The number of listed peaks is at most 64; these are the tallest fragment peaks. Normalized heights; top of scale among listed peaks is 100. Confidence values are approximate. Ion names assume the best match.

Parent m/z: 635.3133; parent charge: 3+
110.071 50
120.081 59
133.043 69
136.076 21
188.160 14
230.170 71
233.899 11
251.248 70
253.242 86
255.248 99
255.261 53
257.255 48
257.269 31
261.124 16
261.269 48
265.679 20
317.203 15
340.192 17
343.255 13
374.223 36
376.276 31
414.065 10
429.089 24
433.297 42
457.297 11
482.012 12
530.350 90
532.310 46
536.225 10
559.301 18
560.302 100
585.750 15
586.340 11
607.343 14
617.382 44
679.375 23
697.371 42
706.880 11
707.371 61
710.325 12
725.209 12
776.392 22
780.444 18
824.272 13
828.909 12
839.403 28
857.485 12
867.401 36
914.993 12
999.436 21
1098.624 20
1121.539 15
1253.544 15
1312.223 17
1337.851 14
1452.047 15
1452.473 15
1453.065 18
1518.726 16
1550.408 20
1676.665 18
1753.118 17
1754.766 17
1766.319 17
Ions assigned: 120.081 (immonium F) | 133.043 (immonium C(cam)) | 136.076 (immonium Y) | 230.170 (whole tag) | 265.679 (y3 2+) | 317.203 (b1) | 374.223 (b2) | 376.276 (y1) | 433.297 (y2) | 530.350 (y3) | 532.310 (a3) | 560.302 (b3) | 617.382 (y4) | 679.375 (a4) | 707.371 (b4) | 780.444 (y5) | 839.403 (a5) | 867.401 (b5)
Possible peptides:
- (tmt)-SGWFC(cam)C(cam)PYSPGK(tmt): 99%
Modifications: a TMT 6/10/11-plex tag on the N-terminus, carbamidomethylation on C5, carbamidomethylation on C6 and a TMT 6/10/11-plex tag on K12; Formula: C81[13C]8H128N18[15N]2O22S2; Error: +1.0 ppm; Intensity explained: 43%; Cleavages seen: 10 of 11; Order not fixed by the main ion series: C6-P7

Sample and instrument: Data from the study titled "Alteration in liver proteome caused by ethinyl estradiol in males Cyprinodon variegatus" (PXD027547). Sampled organism(s): Cyprinodon variegatus. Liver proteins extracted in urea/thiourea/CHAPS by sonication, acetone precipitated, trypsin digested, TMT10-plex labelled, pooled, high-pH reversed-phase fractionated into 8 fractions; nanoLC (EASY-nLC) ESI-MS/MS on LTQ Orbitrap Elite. Experimental condition: run type: fraction series; material: liver; sex: male; TMT mix: 5 ethinyl estradiol 100 ng/L pools and 5 solvent control (DMSO) pools; time: 7 days exposure. Peptides were generated by digestion with trypsin. MS/MS acquired on LTQ Orbitrap Elite.